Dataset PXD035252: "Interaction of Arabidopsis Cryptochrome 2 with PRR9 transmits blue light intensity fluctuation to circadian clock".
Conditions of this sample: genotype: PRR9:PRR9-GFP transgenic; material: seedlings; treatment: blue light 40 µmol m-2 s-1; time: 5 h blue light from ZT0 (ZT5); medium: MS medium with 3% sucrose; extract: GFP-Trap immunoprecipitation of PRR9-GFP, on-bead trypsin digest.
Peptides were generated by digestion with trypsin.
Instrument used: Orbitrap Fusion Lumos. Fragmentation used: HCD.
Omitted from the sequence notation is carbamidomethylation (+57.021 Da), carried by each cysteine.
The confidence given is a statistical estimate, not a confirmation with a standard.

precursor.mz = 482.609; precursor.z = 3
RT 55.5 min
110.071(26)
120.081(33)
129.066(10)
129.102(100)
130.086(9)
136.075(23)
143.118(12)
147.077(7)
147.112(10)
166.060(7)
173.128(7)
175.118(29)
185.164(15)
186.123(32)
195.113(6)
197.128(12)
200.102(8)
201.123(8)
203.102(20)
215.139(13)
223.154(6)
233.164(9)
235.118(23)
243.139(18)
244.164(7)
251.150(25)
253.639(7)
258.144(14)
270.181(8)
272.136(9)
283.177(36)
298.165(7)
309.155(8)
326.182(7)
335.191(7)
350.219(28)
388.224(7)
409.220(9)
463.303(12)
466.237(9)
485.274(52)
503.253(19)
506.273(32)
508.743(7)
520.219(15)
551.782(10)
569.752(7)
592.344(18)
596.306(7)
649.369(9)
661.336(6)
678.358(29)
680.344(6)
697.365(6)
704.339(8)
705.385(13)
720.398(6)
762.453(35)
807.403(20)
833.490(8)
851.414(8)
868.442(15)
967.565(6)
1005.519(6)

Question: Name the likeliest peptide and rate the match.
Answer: LHVIELGAQPGKPS (confidence 99%)

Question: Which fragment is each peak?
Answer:
110.071	H immonium
203.102	y2
223.154	a2
243.139	y5++
251.150	b2
283.177	int. PGK
298.165	y6-H2O++
350.219	b3
388.224	y4
463.303	b4
485.274	y5
592.344	b5
596.306	y6-NH3
762.453	b7
833.490	b8

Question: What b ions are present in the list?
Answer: b2, b3, b4, b5, b7 and b8.

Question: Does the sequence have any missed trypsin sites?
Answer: No missed sites.

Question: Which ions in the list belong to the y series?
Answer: y2, y4 and y5.

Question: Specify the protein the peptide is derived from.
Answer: Clathrin heavy chain 1 (CHC1, Q0WNJ6), residues 242 to 255 (other genes whose proteins hold it: 3).